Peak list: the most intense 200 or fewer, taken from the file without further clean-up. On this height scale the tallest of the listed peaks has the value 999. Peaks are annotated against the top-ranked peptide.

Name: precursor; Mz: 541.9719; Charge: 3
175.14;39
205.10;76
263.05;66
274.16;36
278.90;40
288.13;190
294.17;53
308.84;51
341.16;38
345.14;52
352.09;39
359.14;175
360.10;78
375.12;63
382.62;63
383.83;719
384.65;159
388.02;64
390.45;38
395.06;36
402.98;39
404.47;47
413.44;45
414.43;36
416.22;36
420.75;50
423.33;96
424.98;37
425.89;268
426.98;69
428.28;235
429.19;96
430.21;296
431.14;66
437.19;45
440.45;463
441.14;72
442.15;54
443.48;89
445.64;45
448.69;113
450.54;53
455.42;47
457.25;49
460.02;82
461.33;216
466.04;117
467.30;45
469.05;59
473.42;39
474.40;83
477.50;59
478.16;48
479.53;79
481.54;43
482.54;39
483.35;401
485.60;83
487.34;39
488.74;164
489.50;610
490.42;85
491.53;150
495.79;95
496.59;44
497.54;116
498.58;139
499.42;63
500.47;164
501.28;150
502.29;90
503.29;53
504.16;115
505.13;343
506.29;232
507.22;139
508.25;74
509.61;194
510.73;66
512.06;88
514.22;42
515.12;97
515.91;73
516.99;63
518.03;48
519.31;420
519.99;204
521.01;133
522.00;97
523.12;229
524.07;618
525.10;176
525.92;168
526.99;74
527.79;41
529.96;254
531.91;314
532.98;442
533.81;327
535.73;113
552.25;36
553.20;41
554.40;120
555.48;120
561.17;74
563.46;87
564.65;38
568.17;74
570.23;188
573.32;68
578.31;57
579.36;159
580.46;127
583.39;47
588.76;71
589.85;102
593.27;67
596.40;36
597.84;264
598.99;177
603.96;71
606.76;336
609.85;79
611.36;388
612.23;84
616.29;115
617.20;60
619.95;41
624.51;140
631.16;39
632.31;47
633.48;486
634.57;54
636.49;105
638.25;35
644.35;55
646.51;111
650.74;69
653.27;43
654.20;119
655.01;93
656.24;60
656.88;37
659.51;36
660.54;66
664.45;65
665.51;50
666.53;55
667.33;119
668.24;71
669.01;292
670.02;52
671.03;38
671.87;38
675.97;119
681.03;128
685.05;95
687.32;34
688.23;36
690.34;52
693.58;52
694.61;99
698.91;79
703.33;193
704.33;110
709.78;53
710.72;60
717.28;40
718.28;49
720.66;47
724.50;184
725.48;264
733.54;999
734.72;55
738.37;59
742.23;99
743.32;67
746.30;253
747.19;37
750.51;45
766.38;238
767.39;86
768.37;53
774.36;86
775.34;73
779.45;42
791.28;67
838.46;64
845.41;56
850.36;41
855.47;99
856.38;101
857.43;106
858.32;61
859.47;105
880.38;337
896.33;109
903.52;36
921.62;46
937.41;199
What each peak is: 733.54 is y15++, 633.48 is b14++, 483.35 is y5-H2O, 505.13 is b11++, 430.21 is y4, 669.01 is b15++, 425.89 is b9++, 725.48 is b16++, 597.84 is b13++, 461.33 is b10++, 703.33 is y7, 288.13 is y2, 359.14 is y3, 579.36 is b6, 616.29 is y6, 704.33 is y7 isotope, 636.49 is y13++, 423.33 is y9++, 685.05 is y14++, 774.36 is y8, 431.14 is y4 isotope, 617.20 is y6 isotope, 845.41 is y9, 921.62 is b10, 779.45 is b8, 175.14 is y1
Best candidate: SAPPLLSLAASDAAALR (prob. 0.99)
Modified residues: none; Molecular formula: C71H122N20O23; Theoretical neutral mass: 1622.8992 Da; Matched intensity: 23%; Bond coverage: 12 of 16; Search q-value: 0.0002; Precursor neutral mass: 1622.894 Da; Residues the ladder does not order: S1-A2, S7-L8, D12-A13

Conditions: Protease used: trypsin. These are CID spectra. Fragments were measured at unit resolution, so match them within 0.5 m/z.